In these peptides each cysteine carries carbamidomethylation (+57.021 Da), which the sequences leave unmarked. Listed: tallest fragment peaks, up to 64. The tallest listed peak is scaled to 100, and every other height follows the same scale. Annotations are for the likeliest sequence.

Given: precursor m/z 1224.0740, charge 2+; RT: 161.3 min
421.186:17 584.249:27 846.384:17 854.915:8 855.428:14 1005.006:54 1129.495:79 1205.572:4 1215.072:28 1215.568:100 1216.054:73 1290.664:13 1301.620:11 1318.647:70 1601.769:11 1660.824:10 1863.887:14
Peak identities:
| m/z | ion |
|---|---|
| 421.186 | y3 +CNK |
| 584.249 | y4 +Y |
| 846.384 | y6 +YV |
| 1129.495 | y9 +PAD |
| 1205.572 | b10 |
| 1318.647 | b11 +I |
| 1601.769 | b14 +PAD |
| 1863.887 | b16 +YV |
| 1301.620 | b11-NH3 |
| 1290.664 | a11 |
| 1215.072 | precursor-H2O²⁺ |
| 1215.568 | precursor-NH3²⁺ |
Candidates, best first:
- QWRDVSYNGVIPADYVYCNK	90%
PTMs: only the fixed ones | Error: -1.7 ppm | Backbone bonds with an ion: 5 of 19 | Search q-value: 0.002 | From protein: Uncharacterized protein (PP_5517, A0A140FW72) | Measured neutral mass: 2446.133 Da | Order taken from the database: Q1-V10, P12-D14, Y15-V16, C18-K20

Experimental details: Taxonomy: Pseudomonas putida KT2440. Protease: trypsin. Analysis was carried out on LTQ Orbitrap XL.